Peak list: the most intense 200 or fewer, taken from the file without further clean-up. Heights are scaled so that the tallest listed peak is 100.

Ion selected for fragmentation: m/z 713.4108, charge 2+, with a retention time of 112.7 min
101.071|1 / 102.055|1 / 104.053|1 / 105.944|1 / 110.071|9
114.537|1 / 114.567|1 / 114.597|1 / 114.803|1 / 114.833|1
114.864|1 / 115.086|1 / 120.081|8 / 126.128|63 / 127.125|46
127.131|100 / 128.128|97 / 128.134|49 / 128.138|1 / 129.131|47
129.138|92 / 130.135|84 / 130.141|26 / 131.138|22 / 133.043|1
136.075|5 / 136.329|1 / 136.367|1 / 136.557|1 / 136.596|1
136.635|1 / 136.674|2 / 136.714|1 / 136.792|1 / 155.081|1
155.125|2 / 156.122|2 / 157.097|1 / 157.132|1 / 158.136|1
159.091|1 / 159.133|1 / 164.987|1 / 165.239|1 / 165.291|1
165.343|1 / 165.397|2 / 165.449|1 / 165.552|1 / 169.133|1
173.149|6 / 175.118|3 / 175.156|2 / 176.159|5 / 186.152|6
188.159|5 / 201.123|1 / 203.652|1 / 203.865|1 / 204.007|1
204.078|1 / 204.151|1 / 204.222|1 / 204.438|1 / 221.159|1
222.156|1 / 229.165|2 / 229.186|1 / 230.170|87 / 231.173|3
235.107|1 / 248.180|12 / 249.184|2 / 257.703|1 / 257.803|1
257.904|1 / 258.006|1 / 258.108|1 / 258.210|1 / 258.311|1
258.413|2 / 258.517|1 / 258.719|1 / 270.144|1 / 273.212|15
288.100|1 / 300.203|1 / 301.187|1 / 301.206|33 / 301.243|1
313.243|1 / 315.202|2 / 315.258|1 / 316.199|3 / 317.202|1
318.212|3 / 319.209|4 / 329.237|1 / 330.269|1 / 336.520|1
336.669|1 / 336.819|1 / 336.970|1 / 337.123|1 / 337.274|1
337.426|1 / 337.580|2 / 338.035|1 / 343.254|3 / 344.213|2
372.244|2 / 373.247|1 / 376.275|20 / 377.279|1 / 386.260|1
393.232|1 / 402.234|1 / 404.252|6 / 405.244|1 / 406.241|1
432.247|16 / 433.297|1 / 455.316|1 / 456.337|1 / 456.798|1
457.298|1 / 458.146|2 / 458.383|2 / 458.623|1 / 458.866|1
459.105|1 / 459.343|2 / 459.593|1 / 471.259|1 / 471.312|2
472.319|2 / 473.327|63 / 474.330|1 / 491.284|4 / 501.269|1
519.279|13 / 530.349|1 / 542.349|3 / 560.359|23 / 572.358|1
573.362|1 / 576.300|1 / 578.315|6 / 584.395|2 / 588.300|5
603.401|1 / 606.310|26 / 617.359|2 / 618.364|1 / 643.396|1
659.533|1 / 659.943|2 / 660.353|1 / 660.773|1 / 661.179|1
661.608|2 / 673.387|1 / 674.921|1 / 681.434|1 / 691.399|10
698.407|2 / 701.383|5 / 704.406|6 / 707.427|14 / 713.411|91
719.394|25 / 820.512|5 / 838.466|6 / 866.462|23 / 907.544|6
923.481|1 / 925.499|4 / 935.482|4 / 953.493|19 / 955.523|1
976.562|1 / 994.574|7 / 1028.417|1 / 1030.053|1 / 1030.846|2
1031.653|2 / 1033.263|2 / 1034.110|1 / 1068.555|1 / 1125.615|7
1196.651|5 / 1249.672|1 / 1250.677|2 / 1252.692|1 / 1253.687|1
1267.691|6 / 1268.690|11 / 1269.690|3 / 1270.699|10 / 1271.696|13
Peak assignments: {"104.05": "imm(M)", "120.08": "imm(F)", "126.13": "tag reporter", "127.13": "tag reporter", "127.13": "tag reporter", "128.13": "tag reporter", "128.13": "tag reporter", "128.14": "tag reporter", "129.13": "tag reporter", "129.14": "tag reporter", "130.14": "tag reporter", "130.14": "tag reporter", "131.14": "tag reporter", "201.12": "internal SL", "230.17": "cleaved tag", "231.17": "cleaved tag M+1", "235.11": "internal FS", "273.21": "a1", "301.21": "b1", "376.28": "y1", "377.28": "y1 M+1", "404.25": "a2", "432.25": "b2", "455.32": "y2-H2O", "473.33": "y2", "474.33": "y2 M+1", "491.28": "a3", "501.27": "b3-H2O", "519.28": "b3", "542.35": "y3-H2O", "560.36": "y3", "578.32": "a4", "588.30": "b4-H2O", "606.31": "b4", "691.40": "a5", "701.38": "b5-H2O", "704.41": "precursor-H2O++", "707.43": "y4", "713.41": "precursor++", "719.39": "b5", "820.51": "y5", "838.47": "a6", "866.46": "b6", "907.54": "y6", "925.50": "a7", "935.48": "b7-H2O", "953.49": "b7", "976.56": "y7-H2O", "994.57": "y7", "1125.62": "y8"}
Call: [TMT6plex]-AMSSLFSPK[TMT6plex]
Probability correct: 99%
Other possibilities: none close
PTMs: a TMT 6/10/11-plex tag on the N-terminus and a TMT 6/10/11-plex tag on K9 | Elemental formula: C59[13C]8H110N12[15N]2O17S | Share of listed intensity explained: 82% | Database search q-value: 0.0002 | Species: Mus musculus | Order not fixed by the main ion series: none

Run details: The sample is from Mus musculus. Sample conditions: material: primary lung fibroblasts; tmt channels: control, hypoosmotic, hyperosmotic, low temperature, high temperature (duplicates) mixed in one run. Peptides were generated by digestion with trypsin. Fragment spectra were generated by HCD and measured on Q Exactive.